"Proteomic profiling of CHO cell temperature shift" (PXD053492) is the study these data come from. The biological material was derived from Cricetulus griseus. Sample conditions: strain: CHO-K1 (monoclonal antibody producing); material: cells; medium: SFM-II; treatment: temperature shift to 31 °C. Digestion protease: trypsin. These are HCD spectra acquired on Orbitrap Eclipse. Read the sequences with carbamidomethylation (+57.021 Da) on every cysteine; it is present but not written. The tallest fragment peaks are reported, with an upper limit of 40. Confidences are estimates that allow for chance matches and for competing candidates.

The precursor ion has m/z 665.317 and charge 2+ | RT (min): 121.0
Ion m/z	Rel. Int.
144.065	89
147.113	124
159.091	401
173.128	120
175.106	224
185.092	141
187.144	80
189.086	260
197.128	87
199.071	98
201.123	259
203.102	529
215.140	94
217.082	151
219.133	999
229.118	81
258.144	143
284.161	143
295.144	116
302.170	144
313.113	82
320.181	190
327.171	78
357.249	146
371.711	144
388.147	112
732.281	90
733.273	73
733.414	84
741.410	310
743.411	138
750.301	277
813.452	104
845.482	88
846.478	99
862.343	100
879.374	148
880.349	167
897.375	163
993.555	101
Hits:
- DTNGSQFFITTV, firm, 99%
PTMs: none
Formula: C59H88N14O21
Calculated monoisotopic mass: 1328.6248 Da
Bond coverage: 6 of 11
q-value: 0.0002
From protein: Peptidyl-prolyl cis-trans isomerase (Ppib, G3H533)
Position in protein: 146-157
Organism: Cricetulus griseus
Termini: one end was not made by the enzyme
Annotated peaks:
mz,ion
185.092,int TT-H2O
187.144,int IT-CO
189.086,a(2)
197.128,int IT-H2O
199.071,b(2)-H2O
201.123,y(2)-H2O
203.102,int TT
215.140,int IT
217.082,b(2)
219.133,y(2)
295.144,int FF
302.170,y(3)-H2O
313.113,b(3)-H2O
320.181,y(3)
388.147,b(4)
733.273,b(7)-NH3
750.301,b(7)
879.374,b(8)-H2O
880.349,b(8)-NH3
897.375,b(8)